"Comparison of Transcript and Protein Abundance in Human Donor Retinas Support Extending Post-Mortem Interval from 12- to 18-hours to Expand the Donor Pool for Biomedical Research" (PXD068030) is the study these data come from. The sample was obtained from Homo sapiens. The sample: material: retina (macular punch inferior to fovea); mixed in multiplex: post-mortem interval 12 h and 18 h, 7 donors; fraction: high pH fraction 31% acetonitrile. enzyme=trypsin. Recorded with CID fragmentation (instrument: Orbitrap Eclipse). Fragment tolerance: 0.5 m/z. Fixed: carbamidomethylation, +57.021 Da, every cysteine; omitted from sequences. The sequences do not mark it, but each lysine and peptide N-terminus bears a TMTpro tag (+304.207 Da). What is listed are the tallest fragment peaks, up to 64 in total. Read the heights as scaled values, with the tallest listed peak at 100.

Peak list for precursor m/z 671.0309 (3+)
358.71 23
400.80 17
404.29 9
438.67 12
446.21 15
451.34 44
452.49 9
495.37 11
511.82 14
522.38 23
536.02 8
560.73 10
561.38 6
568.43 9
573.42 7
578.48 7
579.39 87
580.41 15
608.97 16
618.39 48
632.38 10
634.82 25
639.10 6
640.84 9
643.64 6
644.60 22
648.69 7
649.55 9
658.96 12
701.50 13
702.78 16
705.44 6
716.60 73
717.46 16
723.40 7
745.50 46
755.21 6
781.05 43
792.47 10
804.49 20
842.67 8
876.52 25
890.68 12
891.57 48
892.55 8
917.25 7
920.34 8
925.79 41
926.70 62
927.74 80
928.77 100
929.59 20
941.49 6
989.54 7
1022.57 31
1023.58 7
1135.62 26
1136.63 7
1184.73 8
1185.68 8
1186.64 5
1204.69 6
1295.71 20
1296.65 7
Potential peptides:
1) VVECVMLCHGAK - 0.99
Mass error: -0.1 ppm; Share of listed intensity explained: 50%; Backbone bonds with an ion: 10 of 11; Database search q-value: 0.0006; Protein match: Long-chain-fatty-acid--CoA ligase 1 (ACSL1, P33121); Residues: 329-340
Interpreted peaks: y4^2 = 358.71 | b1 = 404.29 | y1 = 451.34 | y1 isotope = 452.49 | y6^2 = 495.37 | b6^2 = 511.82 | y2 = 522.38 | y7^2 = 560.73 | b7^2 = 568.43 | y3 = 579.39 | y3 isotope = 580.41 | b3 = 632.38 | y4 = 716.60 | y4 isotope = 717.46 | b10^2 = 745.50 | b11^2 = 781.05 | b4 = 792.47 | y11^2 = 804.49 | y5 = 876.52 | b5 = 891.57 | b5 isotope = 892.55 | y6 = 989.54 | b6 = 1022.57 | b6 isotope = 1023.58 | b7 = 1135.62 | b7 isotope = 1136.63 | b8 = 1295.71 | b8 isotope = 1296.65